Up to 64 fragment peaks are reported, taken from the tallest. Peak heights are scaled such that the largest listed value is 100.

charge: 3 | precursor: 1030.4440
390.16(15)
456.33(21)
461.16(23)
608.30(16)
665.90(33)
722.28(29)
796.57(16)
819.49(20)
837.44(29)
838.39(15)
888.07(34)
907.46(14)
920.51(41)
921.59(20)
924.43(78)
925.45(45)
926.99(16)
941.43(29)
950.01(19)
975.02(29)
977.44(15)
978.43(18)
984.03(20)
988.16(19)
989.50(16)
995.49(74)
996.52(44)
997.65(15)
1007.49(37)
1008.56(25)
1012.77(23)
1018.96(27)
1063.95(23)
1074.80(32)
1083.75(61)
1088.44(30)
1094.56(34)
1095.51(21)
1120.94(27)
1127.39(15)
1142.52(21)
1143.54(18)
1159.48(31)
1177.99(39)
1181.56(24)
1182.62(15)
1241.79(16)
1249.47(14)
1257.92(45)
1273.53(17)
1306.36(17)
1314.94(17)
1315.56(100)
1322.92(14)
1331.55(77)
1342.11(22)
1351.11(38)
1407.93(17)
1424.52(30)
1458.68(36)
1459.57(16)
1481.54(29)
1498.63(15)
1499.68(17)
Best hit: (tmt)-LISM(ox)ETSSSSDDSC(cam)DSFASDNFANTR
Certainty: 99%
Modified residues: a TMT 6/10/11-plex tag on the N-terminus, oxidation on M4 and carbamidomethylation on C14; Precursor mass error: +0.8 ppm; Bond coverage: 16 of 25; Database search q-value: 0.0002; From protein: Cell division cycle-associated protein 7 (CDCA7, Q9BWT1); Location: 25-50; Taxon: Homo sapiens; Measured neutral mass: 3088.310 Da; Order taken from the database: L1-I2, S3-E5, S10-D12, S13-S16, T25-R26
Peak identities: 390.16 [y3], 456.33 [b2], 461.16 [y4], 608.30 [y5], 722.28 [y6], 796.57 [y14^2], 819.49 [b5], 837.44 [y7], 838.39 [y7 iso1], 920.51 [b6], 921.59 [b6 iso1], 924.43 [y8], 925.45 [y8 iso1], 977.44 [y9-H2O], 978.43 [y9-NH3], 989.50 [b7-H2O or y18-H2O^2], 995.49 [y9], 996.52 [y9 iso1], 1007.49 [b7], 1008.56 [b7 iso1], 1083.75 [b18^2], 1094.56 [b8], 1095.51 [b8 iso1], 1142.52 [y10], 1143.54 [y10 iso1], 1181.56 [b9], 1182.62 [b9 iso1], 1241.79 [b21^2], 1314.94 [b22^2], 1407.93 [b24^2], 1498.63 [b12], 1499.68 [b12 iso1]

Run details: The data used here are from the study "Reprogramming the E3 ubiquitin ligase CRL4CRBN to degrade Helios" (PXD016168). The sample was obtained from Homo sapiens. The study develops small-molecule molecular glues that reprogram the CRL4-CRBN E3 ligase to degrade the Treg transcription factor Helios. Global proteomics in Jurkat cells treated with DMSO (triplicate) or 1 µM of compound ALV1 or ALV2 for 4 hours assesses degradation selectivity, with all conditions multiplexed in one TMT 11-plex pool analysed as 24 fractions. Sample details: run type: fraction series; strain: Jurkat; material: cells; health: T-cell acute lymphoblastic leukemia cell line; time: 4 hours; tmt channels: vehicle (DMSO) x3, ALV1 1 µM, ALV2 1 µM; fraction: 5. enzyme=trypsin. Fragmentation was carried out by CID, with Orbitrap Fusion Lumos as the instrument. Fragment m/z values are accurate only to about 0.5.